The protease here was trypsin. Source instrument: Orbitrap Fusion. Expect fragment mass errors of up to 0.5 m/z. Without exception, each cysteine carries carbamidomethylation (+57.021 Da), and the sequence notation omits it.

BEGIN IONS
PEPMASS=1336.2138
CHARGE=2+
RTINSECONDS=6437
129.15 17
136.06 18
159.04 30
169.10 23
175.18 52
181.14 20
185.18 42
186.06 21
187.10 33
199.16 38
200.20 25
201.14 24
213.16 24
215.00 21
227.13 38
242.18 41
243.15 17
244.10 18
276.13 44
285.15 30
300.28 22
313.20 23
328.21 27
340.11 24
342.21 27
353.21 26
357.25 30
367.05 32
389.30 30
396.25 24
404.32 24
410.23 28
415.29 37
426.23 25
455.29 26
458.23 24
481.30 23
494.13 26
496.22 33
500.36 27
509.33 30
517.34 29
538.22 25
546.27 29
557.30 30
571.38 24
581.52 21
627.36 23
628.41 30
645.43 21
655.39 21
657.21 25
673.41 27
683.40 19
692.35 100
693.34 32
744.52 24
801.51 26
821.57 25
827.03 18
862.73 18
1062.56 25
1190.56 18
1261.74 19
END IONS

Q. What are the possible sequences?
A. AGIFQGVQPSAVAALAQQLEPVSFSR, almost certain, 99%

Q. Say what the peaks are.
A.
129.15,b2
175.18,y1
242.18,b3
389.30,b4
496.22,y4
500.36,b5-NH3
517.34,b5
546.27,a6
557.30,b6-NH3
645.43,a7
655.39,b7-H2O
673.41,b7
692.35,y6
693.34,y6 13C
801.51,b8
821.57,y7
1062.56,y9
1190.56,y10
1261.74,y11

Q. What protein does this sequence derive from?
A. CRP-like cAMP-activated global transcriptional regulator (MSMEG_0539, A0QPW2), residues 8 to 33.

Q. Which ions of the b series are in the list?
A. b2, b3, b4, b5, b7 and b8.

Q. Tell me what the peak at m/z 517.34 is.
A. m/z 517.34 is assigned as b5, that is, the first 5 residues (AGIFQ), charge 1+.

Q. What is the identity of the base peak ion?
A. Identity of m/z 692.35: y6 - the last 6 residues (PVSFSR), charge 1+.